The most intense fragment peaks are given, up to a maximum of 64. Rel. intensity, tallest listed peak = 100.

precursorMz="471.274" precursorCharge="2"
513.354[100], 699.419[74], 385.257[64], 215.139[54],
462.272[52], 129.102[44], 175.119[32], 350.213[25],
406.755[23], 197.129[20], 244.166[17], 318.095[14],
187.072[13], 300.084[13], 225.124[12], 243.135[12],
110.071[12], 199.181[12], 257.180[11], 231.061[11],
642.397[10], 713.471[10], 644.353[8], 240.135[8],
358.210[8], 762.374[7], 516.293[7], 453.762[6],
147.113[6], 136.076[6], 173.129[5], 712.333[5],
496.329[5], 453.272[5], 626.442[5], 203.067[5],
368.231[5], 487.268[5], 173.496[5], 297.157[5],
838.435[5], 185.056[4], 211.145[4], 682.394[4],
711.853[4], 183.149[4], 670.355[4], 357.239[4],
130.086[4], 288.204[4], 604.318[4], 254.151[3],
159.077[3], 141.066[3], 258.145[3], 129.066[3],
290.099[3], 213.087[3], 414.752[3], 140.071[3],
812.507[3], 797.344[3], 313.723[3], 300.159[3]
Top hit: ELGEKPLR - confident
Modified residues: none; Calculated monoisotopic mass: 940.5342 Da; Matched intensity: 64%; Bonds covered: 7 of 7; Source protein: Extended synaptotagmin-1 (ESYT1, Q9BSJ8); Residues: 185-192; Protein's organism: Homo sapiens; Measured neutral mass: 940.533 Da; Order not shown by the fragments: none
Interpreted peaks: y1 +R (175.119); y2 +L (288.204); y3 +P (385.257); y4 +K (513.354); y4^2+ (257.180); y5 +E (642.397); y6 +G (699.419); y6^2+ (350.213); y7 +L (812.507); y7^2+ (406.755); b2 +EL (243.135); b3 +G (300.159); y3-NH3 (368.231); y4-NH3 (496.329); y6-NH3 (682.394); b2-H2O (225.124); a2 (215.139); parent-H2O^2+ (462.272); GE-CO internal (159.077); PL-CO internal (183.149); GE internal (187.072); PL internal (211.145); EK-H2O internal (240.135); EK internal (258.145)

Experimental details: Source organism: Homo sapiens. Conditions of this sample: material: immortalized podocytes, streptavidin pulldown; treatment: BioID bait Rac1; genotype: nucleotide-free mutant. The enzyme used for digestion was trypsin. Which instrument? Orbitrap Fusion.